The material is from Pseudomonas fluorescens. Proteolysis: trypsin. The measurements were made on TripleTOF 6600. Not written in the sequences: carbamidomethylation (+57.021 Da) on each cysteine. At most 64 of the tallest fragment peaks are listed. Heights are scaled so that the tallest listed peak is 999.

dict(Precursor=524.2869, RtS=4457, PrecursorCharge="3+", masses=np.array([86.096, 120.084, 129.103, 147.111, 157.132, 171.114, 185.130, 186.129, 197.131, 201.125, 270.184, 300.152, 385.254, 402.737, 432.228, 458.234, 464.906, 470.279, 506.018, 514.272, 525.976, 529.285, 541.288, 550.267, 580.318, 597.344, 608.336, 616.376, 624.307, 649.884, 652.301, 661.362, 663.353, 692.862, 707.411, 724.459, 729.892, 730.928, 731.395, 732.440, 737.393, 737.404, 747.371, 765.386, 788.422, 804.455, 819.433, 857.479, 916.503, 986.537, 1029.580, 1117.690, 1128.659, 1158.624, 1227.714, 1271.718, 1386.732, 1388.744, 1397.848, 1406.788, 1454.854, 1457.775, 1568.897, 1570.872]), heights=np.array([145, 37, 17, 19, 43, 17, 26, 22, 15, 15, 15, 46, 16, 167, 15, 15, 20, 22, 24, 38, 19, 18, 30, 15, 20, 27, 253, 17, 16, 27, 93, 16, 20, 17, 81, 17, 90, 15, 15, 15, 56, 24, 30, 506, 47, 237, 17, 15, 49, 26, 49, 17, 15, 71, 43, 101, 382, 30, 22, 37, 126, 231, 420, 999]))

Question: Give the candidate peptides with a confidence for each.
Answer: LADLTAEIEANVRR - fairly confident, 95%

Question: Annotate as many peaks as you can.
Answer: {"1386.732": "y12", "1457.775": "y13", "86.096": "immonium L/I", "1271.718": "y11", "1158.624": "y10", "300.152": "b3", "157.132": "a2", "185.130": "b2", "986.537": "y8", "529.285": "y9++", "857.479": "y7"}

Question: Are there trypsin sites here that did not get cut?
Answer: 1 altogether: after R13.

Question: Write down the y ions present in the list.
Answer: y7, y8, y9, y10, y11, y12 and y13.